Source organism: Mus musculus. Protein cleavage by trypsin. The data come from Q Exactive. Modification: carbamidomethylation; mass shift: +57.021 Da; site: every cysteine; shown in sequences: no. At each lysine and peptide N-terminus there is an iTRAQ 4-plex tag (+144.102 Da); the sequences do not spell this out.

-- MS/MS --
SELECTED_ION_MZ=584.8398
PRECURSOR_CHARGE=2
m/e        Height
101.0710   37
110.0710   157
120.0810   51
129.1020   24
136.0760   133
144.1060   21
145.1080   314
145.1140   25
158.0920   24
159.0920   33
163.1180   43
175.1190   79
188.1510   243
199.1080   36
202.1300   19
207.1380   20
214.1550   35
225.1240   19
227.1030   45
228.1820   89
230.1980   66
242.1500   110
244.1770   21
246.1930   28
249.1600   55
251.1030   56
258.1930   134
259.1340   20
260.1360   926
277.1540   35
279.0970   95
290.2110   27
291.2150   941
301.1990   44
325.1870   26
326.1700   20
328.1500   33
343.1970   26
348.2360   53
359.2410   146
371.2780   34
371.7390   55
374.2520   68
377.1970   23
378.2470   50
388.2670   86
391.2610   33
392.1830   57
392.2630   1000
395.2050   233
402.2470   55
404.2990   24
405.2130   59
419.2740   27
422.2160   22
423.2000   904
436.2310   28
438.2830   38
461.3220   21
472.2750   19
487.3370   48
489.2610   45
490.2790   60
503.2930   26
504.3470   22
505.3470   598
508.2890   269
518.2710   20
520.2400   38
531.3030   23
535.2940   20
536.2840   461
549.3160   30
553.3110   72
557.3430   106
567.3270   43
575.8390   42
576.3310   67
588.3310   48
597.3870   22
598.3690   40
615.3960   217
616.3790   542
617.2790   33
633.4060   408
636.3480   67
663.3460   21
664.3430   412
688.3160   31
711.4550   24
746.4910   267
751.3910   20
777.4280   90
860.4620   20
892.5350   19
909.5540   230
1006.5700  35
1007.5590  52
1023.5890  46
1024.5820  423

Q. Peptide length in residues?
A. Residues: 7.

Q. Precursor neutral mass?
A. The calculation (m/z − 1.00728) × 2 returns 1167.665 Da.

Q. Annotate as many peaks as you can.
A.
- 291.2150: y(1)
- 392.2630: y(2)
- 505.3470: y(3)
- 633.4060: y(4)
- 746.4910: y(5)
- 909.5540: y(6)
- 260.1360: b(1)
- 423.2000: b(2)
- 536.2840: b(3)
- 664.3430: b(4)
- 777.4280: b(5)
- 374.2520: y(2)-H2O
- 487.3370: y(3)-H2O
- 615.3960: y(4)-H2O
- 616.3790: y(4)-NH3
- 892.5350: y(6)-NH3
- 518.2710: b(3)-H2O
- 860.4620: b(6)-H2O
- 395.2050: a(2)
- 508.2890: a(3)
- 636.3480: a(4)
- 575.8390: prec-H2O^2
- 576.3310: prec-NH3^2
- 214.1550: internal-IQ-CO
- 242.1500: internal-IQ
- 249.1600: internal-YI-CO
- 277.1540: internal-YI
- 325.1870: internal-QLT-H2O
- 343.1970: internal-QLT
- 405.2130: internal-YIQ
- 101.0710: imm(Q)
- 136.0760: imm(Y)
- 145.1080: tag ion

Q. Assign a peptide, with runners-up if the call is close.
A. {"DYIQLTK": "high"}

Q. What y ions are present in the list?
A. y1, y2, y3, y4, y5 and y6.

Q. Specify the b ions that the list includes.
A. b1, b2, b3, b4 and b5.